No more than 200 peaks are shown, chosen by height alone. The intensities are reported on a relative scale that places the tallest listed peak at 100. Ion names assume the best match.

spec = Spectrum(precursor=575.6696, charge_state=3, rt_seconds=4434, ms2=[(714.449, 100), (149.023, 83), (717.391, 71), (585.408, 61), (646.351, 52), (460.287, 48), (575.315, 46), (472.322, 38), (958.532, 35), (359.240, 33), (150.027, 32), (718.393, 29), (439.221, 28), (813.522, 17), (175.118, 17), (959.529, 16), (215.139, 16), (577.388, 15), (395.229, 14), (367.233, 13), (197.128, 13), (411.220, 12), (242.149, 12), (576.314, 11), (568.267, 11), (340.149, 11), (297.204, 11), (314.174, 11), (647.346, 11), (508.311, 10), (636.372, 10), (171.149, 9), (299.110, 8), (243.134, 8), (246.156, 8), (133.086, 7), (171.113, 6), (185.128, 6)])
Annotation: {"175.12": "y_1", "246.16": "y_2", "359.24": "y_3", "460.29": "y_4", "646.35": "y_6", "717.39": "y_7", "958.53": "y_10", "243.13": "b_2", "314.17": "b_3", "395.23": "b_4-18", "508.31": "b_5-18", "636.37": "b_6-18", "215.14": "a_2", "171.11": "int AV", "185.13": "int LA", "242.15": "int LQ", "718.39": "y_7 isotope", "959.53": "y_10 isotope"}
Top hit: ELAVLQIGALAADTLAR
Probability correct: 99%
Mods: none; Mass error: +2.2 ppm; Explained intensity: 43%; Cleavages seen: 9 of 16; Stretches of unproven order: E1-L2, V4-I7, G8-L10, A12-D13

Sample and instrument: Digest: trypsin. The instrument in this experiment was Q Exactive HF; ions were fragmented by HCD.